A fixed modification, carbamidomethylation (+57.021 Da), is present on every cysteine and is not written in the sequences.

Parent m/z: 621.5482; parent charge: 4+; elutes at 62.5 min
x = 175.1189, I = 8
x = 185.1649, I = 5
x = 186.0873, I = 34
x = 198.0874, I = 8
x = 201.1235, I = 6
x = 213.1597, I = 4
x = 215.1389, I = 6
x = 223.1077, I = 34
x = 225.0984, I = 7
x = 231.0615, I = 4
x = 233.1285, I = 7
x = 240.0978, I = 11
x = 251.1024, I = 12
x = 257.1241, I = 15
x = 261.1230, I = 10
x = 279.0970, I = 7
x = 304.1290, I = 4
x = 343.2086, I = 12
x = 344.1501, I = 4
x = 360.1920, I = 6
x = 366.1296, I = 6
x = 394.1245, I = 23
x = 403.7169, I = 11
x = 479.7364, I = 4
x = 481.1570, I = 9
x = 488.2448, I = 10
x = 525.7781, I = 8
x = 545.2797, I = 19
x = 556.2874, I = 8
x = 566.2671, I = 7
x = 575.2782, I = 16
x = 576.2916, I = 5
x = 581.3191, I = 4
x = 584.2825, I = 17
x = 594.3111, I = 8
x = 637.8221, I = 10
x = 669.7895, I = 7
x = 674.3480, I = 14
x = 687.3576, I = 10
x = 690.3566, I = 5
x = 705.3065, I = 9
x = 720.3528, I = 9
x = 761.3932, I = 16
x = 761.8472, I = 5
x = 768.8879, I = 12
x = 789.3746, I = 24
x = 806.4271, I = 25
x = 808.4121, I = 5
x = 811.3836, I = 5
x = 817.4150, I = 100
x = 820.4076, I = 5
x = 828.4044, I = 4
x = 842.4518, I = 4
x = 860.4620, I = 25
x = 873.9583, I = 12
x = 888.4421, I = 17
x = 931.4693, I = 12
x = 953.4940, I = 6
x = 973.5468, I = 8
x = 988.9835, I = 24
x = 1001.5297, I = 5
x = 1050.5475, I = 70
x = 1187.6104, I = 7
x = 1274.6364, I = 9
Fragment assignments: y1 175.1189, y3 343.2086, y5 581.3191, y7 806.4271, y7++ 403.7169, y8 953.4940, y9 1050.5475, y9++ 525.7781, y10 1187.6104, y10++ 594.3111, y11 1274.6364, y11++ 637.8221, y12++ 687.3576, y13++ 768.8879, y14++ 817.4150, y14+++ 545.2797, y15++ 873.9583, y16++ 931.4693, y17++ 988.9835, b2 186.0873, b3 257.1241, y14-H2O++ 808.4121, b3-NH3 240.0978, internal SY-CO 223.1077, internal SH 225.0984, internal DD 231.0615, internal PY-CO 233.1285, internal SY 251.1024, internal PY 261.1230, internal YD 279.0970, internal PYV 360.1920, internal SYD 366.1296, internal YDD 394.1245, internal SYDD 481.1570, internal PYVSH 584.2825
Best candidate: NAASYDDLPYVSHPFPQTHPAR (confidence 99%)
Mass error: -1.2 ppm
Backbone bonds with an ion: 16 of 21
Protein: Methyltransferase domain-containing protein (EHO51_11045, A0A3G8M7Z7)
Neutral mass: 2482.164 Da
Probable co-eluting peptide: HPIVGEGAVIVDVSPSER, charge 3, m/z 621.00; its peaks: y4 488.2448, y5 575.2782, y6 674.3480, b7 690.3566, b8 761.3932, y7 789.3746, b9 860.4620, y8 888.4421, b10 973.5468, y9 1001.5297

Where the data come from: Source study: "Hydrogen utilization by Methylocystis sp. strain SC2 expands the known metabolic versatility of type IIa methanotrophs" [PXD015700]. The sample comes from Methylocystis hydrogenophila. Experimental condition: strain: SC2; material: cells. enzyme=trypsin. These spectra were measured on Q Exactive.